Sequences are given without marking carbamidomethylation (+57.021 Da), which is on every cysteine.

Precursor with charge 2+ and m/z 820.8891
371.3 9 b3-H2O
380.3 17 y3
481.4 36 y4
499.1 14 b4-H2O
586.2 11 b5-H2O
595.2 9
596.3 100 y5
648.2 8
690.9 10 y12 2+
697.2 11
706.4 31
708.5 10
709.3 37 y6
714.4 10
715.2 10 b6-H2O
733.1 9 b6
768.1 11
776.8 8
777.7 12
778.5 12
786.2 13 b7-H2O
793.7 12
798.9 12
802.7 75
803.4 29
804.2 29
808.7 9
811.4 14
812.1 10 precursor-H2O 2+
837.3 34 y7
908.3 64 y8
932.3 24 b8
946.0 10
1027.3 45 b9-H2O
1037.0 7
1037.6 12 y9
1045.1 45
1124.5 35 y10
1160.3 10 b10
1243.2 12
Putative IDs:
1) EMQQSEAQIDTAQR(+6.02) (confidence 0.99)
Elemental formula: C58[13C]6H107N21O27S | Precursor mass error: +4.2 ppm | Protein match: Probable ATP-dependent RNA helicase DDX27 (Ddx27, Q921N6) | Measured neutral mass: 1639.764 Da | Residues the ladder does not order: E1-M2, A12-R14

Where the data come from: The sample comes from Mus musculus. Recorded for this sample: strain: TtT/GF; material: cultured cells; silac mix: vehicle (light) and SB431542 TGFβ receptor I inhibitor (heavy); fraction: fraction 1. Proteolytic enzyme: trypsin. Source instrument: LTQ Orbitrap. Fragment m/z values are accurate only to about 0.5.